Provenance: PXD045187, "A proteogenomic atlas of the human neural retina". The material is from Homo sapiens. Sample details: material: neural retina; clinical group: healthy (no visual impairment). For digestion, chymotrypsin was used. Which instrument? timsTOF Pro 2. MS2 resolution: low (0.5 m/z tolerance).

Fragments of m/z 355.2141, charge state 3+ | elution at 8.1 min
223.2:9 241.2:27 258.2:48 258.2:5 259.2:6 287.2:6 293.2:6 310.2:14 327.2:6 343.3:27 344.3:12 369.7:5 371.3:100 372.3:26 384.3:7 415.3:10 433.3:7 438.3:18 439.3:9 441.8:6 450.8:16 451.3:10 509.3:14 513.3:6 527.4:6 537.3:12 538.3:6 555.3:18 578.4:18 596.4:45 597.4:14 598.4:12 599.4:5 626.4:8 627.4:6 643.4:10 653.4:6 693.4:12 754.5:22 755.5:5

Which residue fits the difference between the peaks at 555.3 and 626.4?
The observed gap, 71.1, agrees with the residue mass of alanine (A), 71.0.

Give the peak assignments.
  310.2 y2
  438.3 y3
  509.3 y4
  596.4 y5
  693.4 y6
  258.2 b2
  371.3 b3
  555.3 b5
  626.4 b6
  754.5 b7
  441.8 b8 2+
  293.2 y2-NH3
  578.4 y5-H2O
  241.2 b2-NH3
  451.3 b4-NH3
  537.3 b5-H2O
  343.3 a3
  372.3 b3 isotope
  597.4 y5 isotope
  755.5 b7 isotope

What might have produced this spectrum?
* TRIPSAKKY 99%

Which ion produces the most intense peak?
Ion: b3. m/z: 371.3. Corresponds to the first 3 residues (TRI), charge 1+.

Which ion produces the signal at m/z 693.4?
That's y6 at m/z 693.4, in other words the last 6 residues (PSAKKY), charge 1+.

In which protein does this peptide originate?
Astrocytic phosphoprotein PEA-15 (PEA15, Q15121), residues 100 to 108.